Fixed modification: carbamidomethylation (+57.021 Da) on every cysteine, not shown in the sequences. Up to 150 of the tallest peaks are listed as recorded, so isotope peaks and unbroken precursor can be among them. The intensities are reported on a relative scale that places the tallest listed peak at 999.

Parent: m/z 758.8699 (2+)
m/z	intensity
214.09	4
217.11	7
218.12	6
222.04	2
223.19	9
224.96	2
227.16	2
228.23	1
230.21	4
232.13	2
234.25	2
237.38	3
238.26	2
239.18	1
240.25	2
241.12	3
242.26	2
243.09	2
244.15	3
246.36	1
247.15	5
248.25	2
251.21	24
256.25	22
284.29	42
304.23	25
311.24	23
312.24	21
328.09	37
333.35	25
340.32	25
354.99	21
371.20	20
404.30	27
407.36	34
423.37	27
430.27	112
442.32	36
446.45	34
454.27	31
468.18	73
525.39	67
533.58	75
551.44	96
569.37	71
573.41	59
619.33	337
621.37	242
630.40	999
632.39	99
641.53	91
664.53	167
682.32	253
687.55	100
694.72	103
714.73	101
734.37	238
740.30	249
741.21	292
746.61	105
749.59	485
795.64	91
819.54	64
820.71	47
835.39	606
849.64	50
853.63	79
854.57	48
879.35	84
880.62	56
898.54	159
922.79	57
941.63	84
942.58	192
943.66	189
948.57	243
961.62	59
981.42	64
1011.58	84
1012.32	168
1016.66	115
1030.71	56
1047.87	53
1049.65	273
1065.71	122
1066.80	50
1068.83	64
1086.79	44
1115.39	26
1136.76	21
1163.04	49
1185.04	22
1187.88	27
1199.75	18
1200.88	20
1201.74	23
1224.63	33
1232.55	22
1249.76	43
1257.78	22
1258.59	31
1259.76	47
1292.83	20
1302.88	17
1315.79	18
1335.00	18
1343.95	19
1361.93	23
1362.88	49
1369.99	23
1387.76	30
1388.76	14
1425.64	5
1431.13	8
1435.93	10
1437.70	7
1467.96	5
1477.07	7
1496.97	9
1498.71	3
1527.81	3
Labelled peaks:
407.36	y(3)
468.18	b(5)
525.39	y(9)^2+
551.44	b(6)-18
569.37	b(6)
619.33	y(5)
621.37	y(11)-18^2+
630.40	y(11)^2+
664.53	b(7)-18
682.32	b(7)
734.37	y(6)
749.59	precursor-18^2+
835.39	y(7)
880.62	b(9)-18
898.54	b(9)
948.57	y(8)
1049.65	y(9)
1259.76	y(11)
Peptide: AGEPLTITDPDMTR
How sure: 0.99
Precursor error: +0.9 ppm
Backbone bonds with an ion: 7 of 13
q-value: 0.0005
Source protein: UDP-glucose 4-epimerase (capE, A0A0H3K6B9)
Position in protein: 184-197
Precursor neutral mass: 1515.725 Da
Order taken from the database: A1-E3, P4-L5, P10-D11, M12-R14

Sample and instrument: The sample comes from Staphylococcus aureus subsp. aureus str. Newman. Recorded for this sample: strain: Newman; material: cells; medium: chemically defined medium without methionine; treatment: methionine addition after methionine deprivation; dose: 10 mM methionine. The digesting enzyme was trypsin. Low-resolution MS/MS; allow 0.5 m/z on fragment masses.